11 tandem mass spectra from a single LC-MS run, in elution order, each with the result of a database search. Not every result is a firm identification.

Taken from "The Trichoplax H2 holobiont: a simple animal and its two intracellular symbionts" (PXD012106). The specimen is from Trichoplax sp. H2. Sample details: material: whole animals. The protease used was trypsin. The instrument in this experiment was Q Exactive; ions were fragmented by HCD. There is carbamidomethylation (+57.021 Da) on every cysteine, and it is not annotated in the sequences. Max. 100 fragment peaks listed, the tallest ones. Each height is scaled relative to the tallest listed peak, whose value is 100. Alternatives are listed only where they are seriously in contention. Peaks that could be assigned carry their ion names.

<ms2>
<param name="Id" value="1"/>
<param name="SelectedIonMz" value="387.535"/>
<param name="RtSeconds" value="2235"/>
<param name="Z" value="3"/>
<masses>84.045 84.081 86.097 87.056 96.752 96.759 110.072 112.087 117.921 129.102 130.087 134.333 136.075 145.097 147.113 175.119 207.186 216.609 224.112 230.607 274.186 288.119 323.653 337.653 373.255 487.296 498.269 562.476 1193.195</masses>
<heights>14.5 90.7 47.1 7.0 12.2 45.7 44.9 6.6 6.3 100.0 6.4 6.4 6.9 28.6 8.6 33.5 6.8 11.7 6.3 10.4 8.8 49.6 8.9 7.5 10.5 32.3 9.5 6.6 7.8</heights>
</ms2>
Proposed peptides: unidentified

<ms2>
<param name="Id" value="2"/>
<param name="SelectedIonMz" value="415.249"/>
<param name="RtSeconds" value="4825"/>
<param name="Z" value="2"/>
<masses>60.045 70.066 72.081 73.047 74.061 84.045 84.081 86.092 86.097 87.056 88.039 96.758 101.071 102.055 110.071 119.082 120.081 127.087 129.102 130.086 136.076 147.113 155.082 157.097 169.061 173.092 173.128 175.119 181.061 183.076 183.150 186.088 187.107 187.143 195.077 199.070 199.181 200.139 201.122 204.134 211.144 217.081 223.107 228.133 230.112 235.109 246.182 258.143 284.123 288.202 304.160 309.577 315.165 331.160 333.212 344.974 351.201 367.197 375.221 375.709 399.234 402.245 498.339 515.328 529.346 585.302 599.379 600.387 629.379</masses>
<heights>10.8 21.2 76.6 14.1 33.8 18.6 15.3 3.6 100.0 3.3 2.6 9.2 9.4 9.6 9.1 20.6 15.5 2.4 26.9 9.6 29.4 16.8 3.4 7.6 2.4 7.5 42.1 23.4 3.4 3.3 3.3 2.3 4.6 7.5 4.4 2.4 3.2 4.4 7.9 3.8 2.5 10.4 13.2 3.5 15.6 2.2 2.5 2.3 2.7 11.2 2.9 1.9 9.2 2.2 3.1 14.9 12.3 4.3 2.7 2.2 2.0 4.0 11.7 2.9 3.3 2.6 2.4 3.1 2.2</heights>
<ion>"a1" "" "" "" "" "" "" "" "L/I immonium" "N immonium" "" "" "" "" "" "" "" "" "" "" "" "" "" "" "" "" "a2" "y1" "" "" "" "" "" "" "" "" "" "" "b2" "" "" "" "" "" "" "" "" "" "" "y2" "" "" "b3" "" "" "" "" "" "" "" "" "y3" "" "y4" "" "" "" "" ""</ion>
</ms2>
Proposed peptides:
1) SLNINLR - 45%
2) AKDINIR - 15%

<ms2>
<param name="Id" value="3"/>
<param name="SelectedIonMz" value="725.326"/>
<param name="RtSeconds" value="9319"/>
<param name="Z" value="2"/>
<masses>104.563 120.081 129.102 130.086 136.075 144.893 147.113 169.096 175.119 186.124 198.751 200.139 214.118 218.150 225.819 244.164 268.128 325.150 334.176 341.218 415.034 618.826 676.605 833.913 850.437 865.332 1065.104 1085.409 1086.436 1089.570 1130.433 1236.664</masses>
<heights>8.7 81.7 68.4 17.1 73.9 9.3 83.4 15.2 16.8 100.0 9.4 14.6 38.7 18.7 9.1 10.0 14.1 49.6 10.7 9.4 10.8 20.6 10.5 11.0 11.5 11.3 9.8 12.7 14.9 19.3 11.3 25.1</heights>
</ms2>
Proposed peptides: unknown

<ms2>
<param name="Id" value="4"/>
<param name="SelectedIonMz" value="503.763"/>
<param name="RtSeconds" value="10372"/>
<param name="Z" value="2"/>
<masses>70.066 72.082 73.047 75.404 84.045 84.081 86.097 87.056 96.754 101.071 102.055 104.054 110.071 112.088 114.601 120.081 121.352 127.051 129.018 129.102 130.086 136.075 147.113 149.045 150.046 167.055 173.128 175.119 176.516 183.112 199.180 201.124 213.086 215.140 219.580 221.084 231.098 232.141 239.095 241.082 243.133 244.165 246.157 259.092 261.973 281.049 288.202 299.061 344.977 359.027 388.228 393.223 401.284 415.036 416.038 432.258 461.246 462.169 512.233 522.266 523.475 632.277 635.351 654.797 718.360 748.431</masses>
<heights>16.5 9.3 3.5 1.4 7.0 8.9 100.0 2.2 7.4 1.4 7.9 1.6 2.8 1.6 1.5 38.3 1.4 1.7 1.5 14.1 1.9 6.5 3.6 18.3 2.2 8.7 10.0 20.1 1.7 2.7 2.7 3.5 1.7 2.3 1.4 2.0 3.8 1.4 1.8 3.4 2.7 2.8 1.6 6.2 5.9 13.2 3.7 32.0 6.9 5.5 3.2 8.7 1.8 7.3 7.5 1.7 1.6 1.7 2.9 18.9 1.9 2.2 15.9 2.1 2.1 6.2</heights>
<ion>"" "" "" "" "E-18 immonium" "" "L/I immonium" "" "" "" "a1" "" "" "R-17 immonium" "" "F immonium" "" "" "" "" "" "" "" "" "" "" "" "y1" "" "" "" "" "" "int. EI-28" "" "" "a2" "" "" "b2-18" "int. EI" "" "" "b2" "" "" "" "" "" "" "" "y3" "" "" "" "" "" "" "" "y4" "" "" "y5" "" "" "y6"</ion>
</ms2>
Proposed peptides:
1) EEIIEAFR - 75%

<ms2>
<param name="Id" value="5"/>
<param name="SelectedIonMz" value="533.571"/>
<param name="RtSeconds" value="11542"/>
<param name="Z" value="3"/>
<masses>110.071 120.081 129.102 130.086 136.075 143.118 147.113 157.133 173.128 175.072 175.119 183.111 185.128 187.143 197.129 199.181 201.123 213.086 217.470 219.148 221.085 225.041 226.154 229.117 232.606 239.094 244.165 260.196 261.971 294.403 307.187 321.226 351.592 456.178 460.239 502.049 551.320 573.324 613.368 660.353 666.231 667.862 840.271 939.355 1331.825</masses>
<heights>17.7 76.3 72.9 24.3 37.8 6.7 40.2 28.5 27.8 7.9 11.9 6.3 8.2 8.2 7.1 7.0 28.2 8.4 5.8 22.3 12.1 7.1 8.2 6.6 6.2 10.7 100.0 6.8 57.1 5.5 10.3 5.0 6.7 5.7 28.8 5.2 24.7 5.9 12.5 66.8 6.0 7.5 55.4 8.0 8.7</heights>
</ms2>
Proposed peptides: unidentified

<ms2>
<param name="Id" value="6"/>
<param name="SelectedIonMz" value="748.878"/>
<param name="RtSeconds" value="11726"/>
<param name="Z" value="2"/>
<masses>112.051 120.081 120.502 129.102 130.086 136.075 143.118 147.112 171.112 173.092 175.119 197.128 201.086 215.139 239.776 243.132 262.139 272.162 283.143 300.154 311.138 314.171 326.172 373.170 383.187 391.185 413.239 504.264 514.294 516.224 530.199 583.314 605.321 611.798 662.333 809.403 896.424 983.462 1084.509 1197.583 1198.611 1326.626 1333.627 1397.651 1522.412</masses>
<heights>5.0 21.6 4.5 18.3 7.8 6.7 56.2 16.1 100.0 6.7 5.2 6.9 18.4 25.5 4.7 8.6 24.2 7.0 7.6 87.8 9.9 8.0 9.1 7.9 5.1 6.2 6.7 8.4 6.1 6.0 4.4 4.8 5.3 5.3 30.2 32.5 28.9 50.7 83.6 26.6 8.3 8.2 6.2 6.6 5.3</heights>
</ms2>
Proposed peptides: not identified

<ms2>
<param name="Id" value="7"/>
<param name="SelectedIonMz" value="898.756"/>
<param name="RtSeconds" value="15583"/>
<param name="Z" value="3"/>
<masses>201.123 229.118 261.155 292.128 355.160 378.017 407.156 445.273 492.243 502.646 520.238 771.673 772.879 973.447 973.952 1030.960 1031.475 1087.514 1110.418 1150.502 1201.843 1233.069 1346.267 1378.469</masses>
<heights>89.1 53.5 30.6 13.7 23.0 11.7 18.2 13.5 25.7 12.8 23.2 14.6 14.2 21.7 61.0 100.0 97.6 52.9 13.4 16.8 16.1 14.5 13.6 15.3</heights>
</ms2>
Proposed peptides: no peptide assigned

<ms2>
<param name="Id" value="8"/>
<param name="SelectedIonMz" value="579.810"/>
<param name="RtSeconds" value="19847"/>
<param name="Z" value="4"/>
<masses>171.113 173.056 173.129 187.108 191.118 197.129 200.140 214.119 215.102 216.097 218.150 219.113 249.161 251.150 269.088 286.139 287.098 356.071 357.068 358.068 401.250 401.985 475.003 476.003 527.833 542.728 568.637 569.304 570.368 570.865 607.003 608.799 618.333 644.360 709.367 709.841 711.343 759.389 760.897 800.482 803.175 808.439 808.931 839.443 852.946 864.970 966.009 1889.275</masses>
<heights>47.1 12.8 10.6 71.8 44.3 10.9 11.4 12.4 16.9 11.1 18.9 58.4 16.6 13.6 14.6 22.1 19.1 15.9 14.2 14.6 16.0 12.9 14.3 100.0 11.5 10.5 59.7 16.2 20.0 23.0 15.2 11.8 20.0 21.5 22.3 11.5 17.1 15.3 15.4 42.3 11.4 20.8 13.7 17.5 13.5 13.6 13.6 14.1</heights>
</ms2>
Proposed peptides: no confident match

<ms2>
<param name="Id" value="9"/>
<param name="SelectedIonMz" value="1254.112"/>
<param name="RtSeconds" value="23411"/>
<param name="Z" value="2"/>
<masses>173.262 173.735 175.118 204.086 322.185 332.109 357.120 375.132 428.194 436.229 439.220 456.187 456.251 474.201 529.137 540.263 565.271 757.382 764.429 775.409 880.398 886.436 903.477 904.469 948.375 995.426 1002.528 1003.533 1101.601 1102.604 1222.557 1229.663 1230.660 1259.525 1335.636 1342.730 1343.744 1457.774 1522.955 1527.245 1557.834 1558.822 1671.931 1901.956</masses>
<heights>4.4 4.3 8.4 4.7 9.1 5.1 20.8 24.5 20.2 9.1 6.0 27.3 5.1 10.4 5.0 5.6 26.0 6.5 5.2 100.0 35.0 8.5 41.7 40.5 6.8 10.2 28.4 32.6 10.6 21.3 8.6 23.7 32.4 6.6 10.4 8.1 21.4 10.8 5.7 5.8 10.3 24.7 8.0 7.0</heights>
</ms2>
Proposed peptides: none found
A peptide near this m/z would explain some peaks: M(ox)KEESDIM(ox)EQMYGSYIDETILNLDPNETYEK, 3+, precursor 1254.22. Ions: y3 439.22, y4 540.26, y8 995.43, y10 1222.56, y11 1335.64

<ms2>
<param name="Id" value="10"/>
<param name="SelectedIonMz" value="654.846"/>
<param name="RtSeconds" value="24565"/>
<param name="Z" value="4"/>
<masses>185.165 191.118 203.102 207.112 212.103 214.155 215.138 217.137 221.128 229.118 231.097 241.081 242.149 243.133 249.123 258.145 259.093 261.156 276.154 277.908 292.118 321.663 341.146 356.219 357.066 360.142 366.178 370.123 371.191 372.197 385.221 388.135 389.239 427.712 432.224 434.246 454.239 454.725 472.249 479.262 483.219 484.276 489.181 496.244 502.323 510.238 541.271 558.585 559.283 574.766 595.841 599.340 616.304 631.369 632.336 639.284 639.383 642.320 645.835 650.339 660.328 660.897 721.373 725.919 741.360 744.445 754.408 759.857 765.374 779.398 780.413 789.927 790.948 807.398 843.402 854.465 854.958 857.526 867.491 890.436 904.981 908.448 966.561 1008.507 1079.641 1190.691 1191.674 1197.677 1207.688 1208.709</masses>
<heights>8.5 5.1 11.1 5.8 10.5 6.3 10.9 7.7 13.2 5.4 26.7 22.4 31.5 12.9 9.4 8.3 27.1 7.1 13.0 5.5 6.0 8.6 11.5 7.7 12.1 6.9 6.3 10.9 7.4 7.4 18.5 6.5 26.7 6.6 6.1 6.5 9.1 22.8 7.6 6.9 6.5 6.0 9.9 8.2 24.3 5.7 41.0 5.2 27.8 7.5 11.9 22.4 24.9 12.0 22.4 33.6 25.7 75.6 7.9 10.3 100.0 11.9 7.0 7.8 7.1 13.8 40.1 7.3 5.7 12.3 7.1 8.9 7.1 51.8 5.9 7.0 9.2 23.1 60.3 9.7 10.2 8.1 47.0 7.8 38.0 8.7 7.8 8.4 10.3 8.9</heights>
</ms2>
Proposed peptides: unknown

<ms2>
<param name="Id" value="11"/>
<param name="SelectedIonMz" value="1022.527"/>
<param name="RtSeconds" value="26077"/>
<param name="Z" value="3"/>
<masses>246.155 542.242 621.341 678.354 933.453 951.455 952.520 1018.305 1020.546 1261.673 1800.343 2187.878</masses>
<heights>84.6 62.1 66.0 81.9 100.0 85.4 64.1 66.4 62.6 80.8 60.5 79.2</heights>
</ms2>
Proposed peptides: unidentified